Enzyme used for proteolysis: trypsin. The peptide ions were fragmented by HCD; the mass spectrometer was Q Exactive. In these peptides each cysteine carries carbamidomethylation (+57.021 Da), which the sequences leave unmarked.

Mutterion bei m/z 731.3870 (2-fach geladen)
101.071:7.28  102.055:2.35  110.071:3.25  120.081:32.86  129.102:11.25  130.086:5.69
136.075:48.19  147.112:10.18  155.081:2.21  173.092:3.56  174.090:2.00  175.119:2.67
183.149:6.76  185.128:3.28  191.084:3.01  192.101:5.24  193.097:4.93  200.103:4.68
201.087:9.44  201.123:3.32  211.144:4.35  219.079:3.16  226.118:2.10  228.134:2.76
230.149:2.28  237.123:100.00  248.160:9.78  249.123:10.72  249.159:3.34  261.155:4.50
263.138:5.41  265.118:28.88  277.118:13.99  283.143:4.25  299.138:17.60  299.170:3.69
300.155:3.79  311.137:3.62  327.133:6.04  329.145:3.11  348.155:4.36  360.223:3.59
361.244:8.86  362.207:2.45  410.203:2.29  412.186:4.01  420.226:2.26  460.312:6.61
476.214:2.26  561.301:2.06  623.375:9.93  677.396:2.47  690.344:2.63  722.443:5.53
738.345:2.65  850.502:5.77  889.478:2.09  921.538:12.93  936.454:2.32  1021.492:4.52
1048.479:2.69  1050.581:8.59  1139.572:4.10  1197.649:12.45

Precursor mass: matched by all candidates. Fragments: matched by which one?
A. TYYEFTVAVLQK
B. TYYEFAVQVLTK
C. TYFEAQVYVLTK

Selected: C, TYFEAQVYVLTK.

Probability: 0.99
Peak labels:
101.071  Imm-Q
102.055  Imm-E
120.081  Imm-F
129.102  y1-H2O
130.086  y1-NH3
136.075  Imm-Y
147.112  y1
173.092  internal EA-CO
200.103  internal AQ
201.087  internal EA
228.134  internal QV
230.149  y2-H2O
237.123  a2
248.160  y2
249.123  internal FE-CO
263.138  internal VY
265.118  b2
277.118  internal FE
283.143  internal YF-CO
299.170  internal AQV
311.137  internal YF
329.145  internal EAQ
348.155  internal FEA
361.244  y3
362.207  internal VYV
412.186  b3
460.312  y4
476.214  internal FEAQ
623.375  y5
722.443  y6
850.502  y7
921.538  y8
1050.581  y9
1197.649  y10